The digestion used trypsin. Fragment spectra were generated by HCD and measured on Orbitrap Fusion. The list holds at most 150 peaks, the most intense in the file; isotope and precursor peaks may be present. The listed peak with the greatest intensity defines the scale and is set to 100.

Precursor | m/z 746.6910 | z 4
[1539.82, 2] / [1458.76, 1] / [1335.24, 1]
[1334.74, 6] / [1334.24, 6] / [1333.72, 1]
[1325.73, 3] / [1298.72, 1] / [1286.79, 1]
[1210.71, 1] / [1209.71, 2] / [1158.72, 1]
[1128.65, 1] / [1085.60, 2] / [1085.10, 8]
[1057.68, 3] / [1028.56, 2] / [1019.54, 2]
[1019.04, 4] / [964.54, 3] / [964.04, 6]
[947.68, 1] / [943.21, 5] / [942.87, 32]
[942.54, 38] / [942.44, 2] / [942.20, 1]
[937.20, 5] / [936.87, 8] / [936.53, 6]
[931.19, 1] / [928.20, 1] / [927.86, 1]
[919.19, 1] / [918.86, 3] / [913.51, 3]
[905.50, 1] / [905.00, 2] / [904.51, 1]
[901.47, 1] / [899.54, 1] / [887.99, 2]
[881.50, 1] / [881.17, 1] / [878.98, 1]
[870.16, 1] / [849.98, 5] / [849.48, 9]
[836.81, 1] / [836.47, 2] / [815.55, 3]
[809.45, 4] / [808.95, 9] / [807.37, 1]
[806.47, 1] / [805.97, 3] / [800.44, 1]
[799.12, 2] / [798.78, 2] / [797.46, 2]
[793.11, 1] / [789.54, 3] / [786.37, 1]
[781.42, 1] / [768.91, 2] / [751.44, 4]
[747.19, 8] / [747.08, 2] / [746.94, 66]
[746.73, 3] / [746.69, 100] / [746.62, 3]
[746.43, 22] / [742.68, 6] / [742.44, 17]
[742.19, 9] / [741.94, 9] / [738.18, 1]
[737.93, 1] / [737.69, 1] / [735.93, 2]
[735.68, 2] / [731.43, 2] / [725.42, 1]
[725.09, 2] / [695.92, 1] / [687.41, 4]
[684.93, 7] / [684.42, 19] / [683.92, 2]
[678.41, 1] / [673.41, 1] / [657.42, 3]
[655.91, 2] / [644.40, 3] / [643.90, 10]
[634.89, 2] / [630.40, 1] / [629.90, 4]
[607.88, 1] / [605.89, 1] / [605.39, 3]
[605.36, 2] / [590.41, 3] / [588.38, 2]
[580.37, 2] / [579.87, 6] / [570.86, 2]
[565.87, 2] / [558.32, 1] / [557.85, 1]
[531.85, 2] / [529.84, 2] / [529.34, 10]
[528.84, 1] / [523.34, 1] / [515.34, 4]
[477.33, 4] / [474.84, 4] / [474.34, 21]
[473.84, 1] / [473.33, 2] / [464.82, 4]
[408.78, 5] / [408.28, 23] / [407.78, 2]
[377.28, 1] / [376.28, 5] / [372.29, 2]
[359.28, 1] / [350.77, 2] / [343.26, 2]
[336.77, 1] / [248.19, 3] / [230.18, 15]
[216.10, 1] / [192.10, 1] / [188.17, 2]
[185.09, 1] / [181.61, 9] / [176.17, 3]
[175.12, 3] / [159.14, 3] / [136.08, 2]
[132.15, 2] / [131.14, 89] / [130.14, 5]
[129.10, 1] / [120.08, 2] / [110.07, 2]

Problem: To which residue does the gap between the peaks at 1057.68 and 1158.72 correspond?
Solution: A difference of 101.04 is observed; it matches threonine (T), residue mass 101.05.

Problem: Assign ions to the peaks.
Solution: 376.28 -> y_1 | 477.33 -> y_2 | 590.41 -> y_3 | 947.68 -> y_4 | 474.34 -> y_4 2+ | 531.85 -> y_5 2+ | 605.39 -> y_6 2+ | 655.91 -> y_7 2+ | 684.42 -> y_8 2+ | 741.94 -> y_9 2+ | 805.97 -> y_10 2+ | 849.48 -> y_11 2+ | 913.51 -> y_12 2+ | 964.04 -> y_13 2+ | 1028.56 -> y_14 2+ | 1085.10 -> y_15 2+ | 881.17 -> y_17 3+ | 343.26 -> b_1 | 350.77 -> b_2 2+ | 815.55 -> b_3 | 408.28 -> b_3 2+ | 464.82 -> b_4 2+ | 1057.68 -> b_5 | 529.34 -> b_5 2+ | 1158.72 -> b_6 | 579.87 -> b_6 2+ | 1286.79 -> b_7 | 643.90 -> b_7 2+ | 687.41 -> b_8 2+ | 751.44 -> b_9 2+ | 808.95 -> b_10 2+ | 887.99 -> b_12 2+ | 1019.04 -> b_14 2+ | 798.78 -> b_15 3+ | 836.47 -> b_16 3+ | 870.16 -> b_17 3+ | 523.34 -> y_5-NH3 2+ | 797.46 -> y_10-NH3 2+ | 904.51 -> y_12-H2O 2+ | 905.00 -> y_12-NH3 2+ | 570.86 -> b_6-H2O 2+ | 634.89 -> b_7-H2O 2+ | 678.41 -> b_8-H2O 2+ | 800.44 -> b_10-NH3 2+ | 878.98 -> b_12-H2O 2+ | 742.19 -> precursor-H2O 4+ | 742.44 -> precursor-NH3 4+ | 746.69 -> precursor 4+ | 120.08 -> imm(F) | 130.14 -> reporter ion | 131.14 -> reporter ion | 132.15 -> reporter ion 13C | 377.28 -> y_1 13C | 408.78 -> b_3 2+ 13C | 474.84 -> y_4 2+ 13C | 529.84 -> b_5 2+ 13C | 580.37 -> b_6 2+ 13C | 605.89 -> y_6 2+ 13C | 644.40 -> b_7 2+ 13C | 684.93 -> y_8 2+ 13C | 742.68 -> precursor-NH3 4+ 13C | 746.94 -> precursor 4+ 13C | 747.19 -> precursor 4+ 13C2 | 799.12 -> b_15 3+ 13C | 806.47 -> y_10 2+ 13C | 809.45 -> b_10 2+ 13C | 836.81 -> b_16 3+ 13C | 849.98 -> y_11 2+ 13C | 881.50 -> y_17 3+ 13C | 905.50 -> y_12-NH3 2+ 13C | 964.54 -> y_13 2+ 13C | 1019.54 -> b_14 2+ 13C | 1085.60 -> y_15 2+ 13C

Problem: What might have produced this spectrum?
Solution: (+229.16)-LK(+229.16)DLETQSQDGTFDK(+229.16)LTK(+229.16)
Conf.: 99%

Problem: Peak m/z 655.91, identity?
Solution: m/z 655.91 is labelled y_7 2+, which refers to the last 7 residues (TFDKLTK), charge 2+.

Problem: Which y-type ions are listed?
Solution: y1, y2, y3, y4, y5, y6, y7, y8, y9, y10, y11, y12, y13, y14, y15 and y17.